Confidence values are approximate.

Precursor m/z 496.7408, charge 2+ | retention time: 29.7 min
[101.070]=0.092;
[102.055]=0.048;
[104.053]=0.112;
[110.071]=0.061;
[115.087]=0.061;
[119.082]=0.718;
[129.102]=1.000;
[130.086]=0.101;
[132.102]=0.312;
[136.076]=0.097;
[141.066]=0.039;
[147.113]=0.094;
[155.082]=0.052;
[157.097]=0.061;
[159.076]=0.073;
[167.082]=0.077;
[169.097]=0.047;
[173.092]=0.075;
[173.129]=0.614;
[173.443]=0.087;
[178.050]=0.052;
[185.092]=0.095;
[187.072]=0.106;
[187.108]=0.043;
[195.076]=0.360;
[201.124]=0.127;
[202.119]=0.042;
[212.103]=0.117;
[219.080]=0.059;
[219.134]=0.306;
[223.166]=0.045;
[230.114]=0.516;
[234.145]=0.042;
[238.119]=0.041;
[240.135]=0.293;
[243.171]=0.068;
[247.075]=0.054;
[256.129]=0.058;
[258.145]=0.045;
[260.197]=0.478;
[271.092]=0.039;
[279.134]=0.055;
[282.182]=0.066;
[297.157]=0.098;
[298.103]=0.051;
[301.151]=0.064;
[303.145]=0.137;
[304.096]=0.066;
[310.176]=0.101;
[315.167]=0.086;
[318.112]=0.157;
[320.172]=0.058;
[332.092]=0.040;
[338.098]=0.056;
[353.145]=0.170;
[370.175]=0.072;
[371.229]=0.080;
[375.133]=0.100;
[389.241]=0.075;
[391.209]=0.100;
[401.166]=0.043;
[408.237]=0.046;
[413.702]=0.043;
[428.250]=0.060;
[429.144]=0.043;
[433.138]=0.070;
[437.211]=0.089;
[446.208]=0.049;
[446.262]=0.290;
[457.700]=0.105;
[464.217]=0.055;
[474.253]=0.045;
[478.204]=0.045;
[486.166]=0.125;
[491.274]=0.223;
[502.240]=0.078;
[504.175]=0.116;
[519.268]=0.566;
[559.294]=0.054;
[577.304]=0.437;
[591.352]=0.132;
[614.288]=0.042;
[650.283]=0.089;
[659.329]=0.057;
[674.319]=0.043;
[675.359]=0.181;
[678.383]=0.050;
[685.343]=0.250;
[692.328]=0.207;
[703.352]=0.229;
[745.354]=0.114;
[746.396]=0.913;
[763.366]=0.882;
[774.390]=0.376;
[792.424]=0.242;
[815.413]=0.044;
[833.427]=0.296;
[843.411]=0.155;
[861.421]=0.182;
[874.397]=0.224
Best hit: TQADMGEKL
P(correct): 99%
Alternative assignments: -
Chemical formula: C40H69N11O16S | Precursor mass error: +2.6 ppm | Cleavages seen: 7 of 8 | Protein: FYVE and coiled-coil domain-containing protein 1 (FYCO1, Q9BQS8) | Protein's organism: Homo sapiens | Precursor neutral mass: 991.467 Da | Stretches of unproven order: T1-Q2
Annotated peaks: 132.102 = y(1); 260.197 = y(2); 389.241 = y(3); 446.262 = y(4); 577.304 = y(5); 692.328 = y(6); 763.366 = y(7); 230.114 = b(2); 301.151 = b(3); 243.171 = y(2)-NH3; 371.229 = y(3)-H2O; 428.250 = y(4)-H2O; 559.294 = y(5)-H2O; 674.319 = y(6)-H2O; 745.354 = y(7)-H2O; 874.397 = y(8)-NH3; 437.211 = y(8)-H2O 2+; 212.103 = b(2)-H2O; 202.119 = a(2); 297.157 = int. GEK-H2O; 304.096 = int. DMG; 315.167 = int. GEK; 318.112 = int. ADM; 375.133 = int. ADMG; 433.138 = int. DMGE; 446.208 = int. MGEK; 101.070 = Q immonium; 102.055 = E immonium; 104.053 = M immonium

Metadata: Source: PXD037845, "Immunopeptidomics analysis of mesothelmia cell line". The sample was prepared from Homo sapiens. No protease step here; the peptides were measured undigested. The mass spectrometer was Orbitrap Fusion.